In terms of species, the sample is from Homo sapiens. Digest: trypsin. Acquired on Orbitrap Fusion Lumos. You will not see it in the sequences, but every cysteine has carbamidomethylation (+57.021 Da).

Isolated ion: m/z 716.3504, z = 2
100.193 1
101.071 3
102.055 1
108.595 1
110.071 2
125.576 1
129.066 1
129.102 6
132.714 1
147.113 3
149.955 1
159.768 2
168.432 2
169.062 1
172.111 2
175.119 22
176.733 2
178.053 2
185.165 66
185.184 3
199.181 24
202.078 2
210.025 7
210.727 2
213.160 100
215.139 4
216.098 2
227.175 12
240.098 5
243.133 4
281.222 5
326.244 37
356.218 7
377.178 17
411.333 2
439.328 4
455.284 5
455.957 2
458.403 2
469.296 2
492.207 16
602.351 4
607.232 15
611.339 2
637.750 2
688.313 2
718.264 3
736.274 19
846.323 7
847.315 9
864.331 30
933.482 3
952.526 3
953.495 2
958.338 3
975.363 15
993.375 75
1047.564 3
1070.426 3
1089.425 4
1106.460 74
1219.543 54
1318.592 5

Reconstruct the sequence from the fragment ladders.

With a charge of 2+, the precursor at m/z 716.3504 amounts to 1430.686 Da as a neutral molecule.

Here is the y series, read from the C-terminus and starting from water plus a proton (19.018):
y1 175.119: +156.101 = R
y3 377.178: +202.059 = a gap that may be A + M, or D + S (this step gives no order)
y4 492.207: +115.029 = D
y5 607.232: +115.025 = D
y6 736.274: +129.042 = E
y7 864.331: +128.057 = Q
y8 993.375: +129.044 = E
y9 1106.460: +113.085 = L/I
y10 1219.543: +113.083 = L/I
What is left from the last y ion to MH+: 212.15 = a gap that may be L/I + V (this step gives no order)

Reading the b ions from the N-terminus, with a proton (1.007) as the start:
b2 213.160: +212.153 = a gap that may be L/I + V (this step gives no order)
b3 326.244: +113.084 = L/I
b4 439.328: +113.084 = L/I

Together the steps give <212.153>LLEQEDD<202.059>R, with each open stretch written as its mass. Mass does not tell L from I, so L stands for either.

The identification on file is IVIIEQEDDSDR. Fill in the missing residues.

IV weighs 212.152, for the gap of 212.153.
SD weighs 202.059, for the gap of 202.059.
Whole peptide: calculated 1430.689 Da, measured 1430.686.

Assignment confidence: 99%
Peak annotations:
| m/z | ion |
|---|---|
| 175.12 | y1 |
| 377.18 | y3 |
| 492.21 | y4 |
| 607.23 | y5 |
| 736.27 | y6 |
| 864.33 | y7 |
| 993.38 | y8 |
| 1106.46 | y9 |
| 1219.54 | y10 |
| 213.16 | b2 |
| 326.24 | b3 |
| 439.33 | b4 |
| 718.26 | y6-H2O |
| 846.32 | y7-H2O |
| 975.36 | y8-H2O |
| 1089.43 | y9-NH3 |
| 185.17 | a2 |
| 411.33 | a4 |
| 199.18 | int(II-CO) |
| 215.14 | int(IE-CO) |
| 227.18 | int(II) |
| 243.13 | int(IE) |
| 356.22 | int(IIE) |
| 455.28 | int(VIIE) |
| 101.07 | immonium Q |
| 102.06 | immonium E |